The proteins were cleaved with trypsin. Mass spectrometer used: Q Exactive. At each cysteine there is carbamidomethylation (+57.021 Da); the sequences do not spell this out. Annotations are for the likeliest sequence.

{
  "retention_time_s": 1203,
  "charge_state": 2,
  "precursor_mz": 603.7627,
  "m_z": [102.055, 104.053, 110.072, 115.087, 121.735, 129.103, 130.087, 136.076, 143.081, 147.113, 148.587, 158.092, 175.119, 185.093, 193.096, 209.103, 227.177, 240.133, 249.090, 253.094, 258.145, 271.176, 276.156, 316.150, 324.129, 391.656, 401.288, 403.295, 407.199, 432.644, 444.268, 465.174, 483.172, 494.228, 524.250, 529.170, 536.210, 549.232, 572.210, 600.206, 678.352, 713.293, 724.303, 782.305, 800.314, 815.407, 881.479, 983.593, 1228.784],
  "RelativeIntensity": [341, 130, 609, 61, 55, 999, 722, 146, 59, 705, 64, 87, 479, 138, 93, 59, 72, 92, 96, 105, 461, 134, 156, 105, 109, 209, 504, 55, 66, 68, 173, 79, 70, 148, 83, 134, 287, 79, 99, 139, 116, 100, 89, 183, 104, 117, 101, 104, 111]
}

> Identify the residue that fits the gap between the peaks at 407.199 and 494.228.
Gap 87.029: serine (S), residue mass 87.032.

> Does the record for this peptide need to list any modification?
Yes. Modification entry: oxidation on M1.

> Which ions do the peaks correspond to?
ion	m/z
y1+ +K	147.113
y2+ +E	276.156
y3+ +M	407.199
y4+ +S	494.228
y6+ +AI	678.352
y7+ +H	815.407
b4+	529.170
b5+ +A	600.206
b6+ +I	713.293
b7+ +S	800.314
y1-H2O+	129.103
y1-NH3+	130.087
y2-H2O+	258.145
b4-CH4SO+	465.174
b5-CH4SO+	536.210
b7-H2O+	782.305
b7-H2O++	391.656
a2+	249.090
a5+	572.210
internal HA	209.103
internal DH	253.094
internal DHA	324.129
Imm-E	102.055
Imm-M	104.053
Imm-H	110.072

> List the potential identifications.
M[+15.9949]EDHAISMEK (99%)

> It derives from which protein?
Glycine--tRNA ligase (glyQS, A0AA87NR43, Treponema medium), residues 1 to 10.

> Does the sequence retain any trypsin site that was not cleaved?
No site was missed.

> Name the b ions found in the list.
b4, b5, b6 and b7.